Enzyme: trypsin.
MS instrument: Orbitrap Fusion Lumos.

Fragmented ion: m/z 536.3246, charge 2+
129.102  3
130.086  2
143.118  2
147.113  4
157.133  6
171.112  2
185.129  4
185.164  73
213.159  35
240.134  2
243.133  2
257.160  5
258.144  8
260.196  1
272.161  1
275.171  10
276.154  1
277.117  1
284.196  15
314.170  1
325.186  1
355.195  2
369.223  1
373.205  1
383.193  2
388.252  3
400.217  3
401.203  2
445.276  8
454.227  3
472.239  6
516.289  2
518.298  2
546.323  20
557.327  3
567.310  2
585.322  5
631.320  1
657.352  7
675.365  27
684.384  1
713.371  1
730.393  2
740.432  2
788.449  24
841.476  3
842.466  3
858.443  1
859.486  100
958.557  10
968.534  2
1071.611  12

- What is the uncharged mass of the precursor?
  M = (m/z − 1.00728) × 2 = 1070.635 Da.

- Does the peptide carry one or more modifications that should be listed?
  Modifications to report: none.

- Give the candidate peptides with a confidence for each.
  1. LVALETGIQK | 0.99

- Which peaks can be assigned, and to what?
  147.113 y(1)+, 275.171 y(2)+, 388.252 y(3)+, 445.276 y(4)+, 546.323 y(5)+, 675.365 y(6)+, 788.449 y(7)+, 859.486 y(8)+, 958.557 y(9)+, 213.159 b(2)+, 284.196 b(3)+, 129.102 y(1)-H2O+, 130.086 y(1)-NH3+, 257.160 y(2)-H2O+, 258.144 y(2)-NH3+, 657.352 y(6)-H2O+, 841.476 y(8)-H2O+, 842.466 y(8)-NH3+, 185.164 a(2)+, 143.118 internal-VA-CO, 157.133 internal-AL-CO, 171.112 internal-VA, 185.129 internal-AL, 243.133 internal-LE, 272.161 internal-TGI, 314.170 internal-ALE, 400.217 internal-TGIQ, 401.203 internal-LETG

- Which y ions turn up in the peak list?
  y1, y2, y3, y4, y5, y6, y7, y8 and y9.

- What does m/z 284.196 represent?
  That peak, m/z 284.196, is b(3)+: the first 3 residues (LVA), charge 1+.